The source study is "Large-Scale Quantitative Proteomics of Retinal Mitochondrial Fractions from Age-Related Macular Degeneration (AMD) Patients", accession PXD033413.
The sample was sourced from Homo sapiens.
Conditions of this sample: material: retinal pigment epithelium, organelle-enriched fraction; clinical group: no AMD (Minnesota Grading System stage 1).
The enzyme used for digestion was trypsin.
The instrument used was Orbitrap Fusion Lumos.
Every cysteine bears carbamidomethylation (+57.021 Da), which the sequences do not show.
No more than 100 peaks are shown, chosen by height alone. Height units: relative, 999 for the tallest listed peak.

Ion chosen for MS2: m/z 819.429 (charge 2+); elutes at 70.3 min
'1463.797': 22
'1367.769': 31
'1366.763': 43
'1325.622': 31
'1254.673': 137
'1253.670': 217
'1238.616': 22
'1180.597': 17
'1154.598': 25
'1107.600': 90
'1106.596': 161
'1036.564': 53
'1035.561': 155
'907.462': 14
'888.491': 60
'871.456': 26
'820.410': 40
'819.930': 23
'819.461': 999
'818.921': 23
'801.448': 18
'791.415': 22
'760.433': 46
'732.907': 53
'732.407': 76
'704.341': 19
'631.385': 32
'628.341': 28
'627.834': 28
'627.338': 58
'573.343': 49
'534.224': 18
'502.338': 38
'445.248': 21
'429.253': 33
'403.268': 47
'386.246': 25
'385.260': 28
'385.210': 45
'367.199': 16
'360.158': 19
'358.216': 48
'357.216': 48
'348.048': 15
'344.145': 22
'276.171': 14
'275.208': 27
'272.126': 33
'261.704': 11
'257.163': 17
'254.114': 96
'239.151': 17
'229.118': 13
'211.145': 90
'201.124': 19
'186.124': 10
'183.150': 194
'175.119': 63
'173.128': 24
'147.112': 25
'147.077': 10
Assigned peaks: y_1 +K = 147.112, y_2 +K = 275.208, y_3 +Q = 403.268, y_4 +V = 502.338, y_5 +E = 631.385, y_6 +E = 760.433, y_7 +Q = 888.491, y_8 +F = 1035.561, y_9 +A = 1106.596, y_10 +F = 1253.670, y_10^2+ = 627.338, y_11 +I = 1366.763, y_12 +P = 1463.797, y_12^2+ = 732.407, b_3 +SSP = 272.126, b_4 +I = 385.210, y_3-H2O = 385.260, y_3-NH3 = 386.246, y_7-NH3 = 871.456, b_3-H2O = 254.114, b_4-H2O = 367.199, a_2 = 147.077, a_4 = 357.216, internal PI-CO = 183.150, internal PI = 211.145, internal QK = 257.163, internal PIF = 358.216, internal PIFA = 429.253, internal SPIF = 445.248, internal FQEE = 534.224, y_12^2+ iso1 = 732.907, y_8 iso1 = 1036.564, y_9 iso1 = 1107.600, y_10 iso1 = 1254.673, y_11 iso1 = 1367.769
Top hit: SSPIFAFQEEVQKK (confidence 99%)
Formula: C75H116N18O23
Calculated mass: 1636.8461 Da
Share of listed intensity explained: 57%
Bonds covered: 12 of 13
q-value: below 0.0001
Protein's organism: Homo sapiens